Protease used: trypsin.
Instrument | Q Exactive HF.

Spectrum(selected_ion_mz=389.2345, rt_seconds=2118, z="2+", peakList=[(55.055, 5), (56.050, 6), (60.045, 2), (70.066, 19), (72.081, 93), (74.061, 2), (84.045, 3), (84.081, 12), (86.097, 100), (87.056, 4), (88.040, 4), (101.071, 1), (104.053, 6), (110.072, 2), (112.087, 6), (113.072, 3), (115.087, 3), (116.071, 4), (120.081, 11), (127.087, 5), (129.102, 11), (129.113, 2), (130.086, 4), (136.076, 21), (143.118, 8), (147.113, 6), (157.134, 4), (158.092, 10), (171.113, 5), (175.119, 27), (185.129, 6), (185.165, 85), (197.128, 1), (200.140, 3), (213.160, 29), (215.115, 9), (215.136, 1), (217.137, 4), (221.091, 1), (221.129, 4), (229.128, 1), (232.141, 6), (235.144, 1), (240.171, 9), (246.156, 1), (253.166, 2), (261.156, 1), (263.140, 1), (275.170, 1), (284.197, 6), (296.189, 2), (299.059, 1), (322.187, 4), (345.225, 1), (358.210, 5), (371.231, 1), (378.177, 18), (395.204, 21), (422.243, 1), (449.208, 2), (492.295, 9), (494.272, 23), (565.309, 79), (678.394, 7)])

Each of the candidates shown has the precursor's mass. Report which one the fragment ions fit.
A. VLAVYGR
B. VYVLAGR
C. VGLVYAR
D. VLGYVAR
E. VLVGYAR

Answer: A

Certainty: 0.99
Annotation:
mz,ion
175.119,y1
232.141,y2
395.204,y3
494.272,y4
565.309,y5
678.394,y6
213.160,b2
284.197,b3
158.092,y1-NH3
215.115,y2-NH3
378.177,y3-NH3
185.165,a2
143.118,int(AV-CO)
157.134,int(LA-CO)
171.113,int(AV)
185.129,int(LA)
221.091,int(YG)
235.144,int(VY-CO)
263.140,int(VY)
72.081,Imm-V
86.097,Imm-L/I
112.087,Imm-R-NH3
129.113,Imm-R
136.076,Imm-Y